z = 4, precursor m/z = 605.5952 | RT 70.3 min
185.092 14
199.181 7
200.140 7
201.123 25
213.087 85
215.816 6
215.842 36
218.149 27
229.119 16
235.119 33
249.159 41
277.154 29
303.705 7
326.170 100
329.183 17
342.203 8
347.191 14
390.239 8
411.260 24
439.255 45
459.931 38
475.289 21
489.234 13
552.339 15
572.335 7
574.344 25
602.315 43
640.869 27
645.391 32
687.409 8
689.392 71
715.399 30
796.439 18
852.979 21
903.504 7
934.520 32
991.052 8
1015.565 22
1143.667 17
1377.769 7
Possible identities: {"IPDIIYIVDPHKEQIAVKEAK": 0.99}
Modified residues: none; Calculated mass: 2418.3522 Da; Intensity explained: 92%; Bonds covered: 14 of 20; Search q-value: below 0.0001; Source protein: Small ribosomal subunit protein uS2 (rpsB, Q8DS11); Residues: 157-177; Protein's organism: Streptococcus mutans; Neutral mass: 2418.352 Da; Order taken from the database: I1-D3, V8-D9, E13-I15, A20-K21
Peak assignments: int(PD-CO) at 185.092, y2-H2O+ at 200.140, y2-NH3+ at 201.123, int(PD) at 213.087, y2+ at 218.149, int(DI) at 229.119, int(PH) at 235.119, int(IY-CO) at 249.159, int(IY) at 277.154, b3+ at 326.170, y3-H2O+ at 329.183, int(DII) at 342.203, y3+ at 347.191, int(IIY) at 390.239, a4+ at 411.260, b4+ at 439.255, y12+++ at 459.931, y4+ at 475.289, b5+ at 552.339, y10++ at 572.335, y5+ at 574.344, int(PDIIY) at 602.315, y11++ at 640.869, y6+ at 645.391, y12++ at 689.392, b6+ at 715.399, y14++ at 796.439, y15++ at 852.979, y16++ at 934.520, y17++ at 991.052, y9+ at 1015.565, y10+ at 1143.667, y12+ at 1377.769

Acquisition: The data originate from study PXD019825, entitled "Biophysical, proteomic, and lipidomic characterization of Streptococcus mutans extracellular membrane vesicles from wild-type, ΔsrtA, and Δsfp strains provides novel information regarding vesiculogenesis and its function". The biological material was derived from Streptococcus mutans serotype C. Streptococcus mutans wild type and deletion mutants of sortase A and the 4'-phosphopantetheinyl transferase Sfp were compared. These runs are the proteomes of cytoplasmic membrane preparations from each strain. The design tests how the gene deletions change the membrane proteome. The sample: material: cytoplasmic membrane; medium: Terleckyj defined medium; genotype: sfp deletion. Protease: trypsin. MS instrument: Q Exactive HF.